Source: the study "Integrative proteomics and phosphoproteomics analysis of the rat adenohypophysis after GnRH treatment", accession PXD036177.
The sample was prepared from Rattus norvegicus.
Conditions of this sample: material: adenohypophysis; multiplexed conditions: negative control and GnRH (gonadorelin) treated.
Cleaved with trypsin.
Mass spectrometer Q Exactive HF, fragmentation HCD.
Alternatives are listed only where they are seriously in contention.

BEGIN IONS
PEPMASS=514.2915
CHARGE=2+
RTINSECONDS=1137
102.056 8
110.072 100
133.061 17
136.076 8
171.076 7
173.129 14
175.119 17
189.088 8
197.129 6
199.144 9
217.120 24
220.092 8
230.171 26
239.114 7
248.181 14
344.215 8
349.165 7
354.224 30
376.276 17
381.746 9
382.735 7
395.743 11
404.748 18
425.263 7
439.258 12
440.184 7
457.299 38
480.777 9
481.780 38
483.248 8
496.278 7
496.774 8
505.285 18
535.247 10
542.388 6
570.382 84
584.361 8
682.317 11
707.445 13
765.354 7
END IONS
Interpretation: (tmt)-NLIHTSN - 0.95
Precursor error: +2.3 ppm; Explained intensity: 61%; Bond coverage: 6 of 6; Species: Rattus norvegicus; Specificity: one end was not made by the enzyme
Peak identities:
- 110.072: imm(H)
- 133.061: y1
- 171.076: internal-TS-H2O
- 189.088: internal-TS
- 220.092: y2
- 230.171: tag ion
- 239.114: internal-HT
- 344.215: b1
- 354.224: b4(2+)
- 395.743: b5-H2O(2+)
- 404.748: b5(2+)
- 439.258: b6-H2O(2+)
- 457.299: b2
- 505.285: parent-H2O(2+)
- 542.388: a3
- 570.382: b3
- 707.445: b4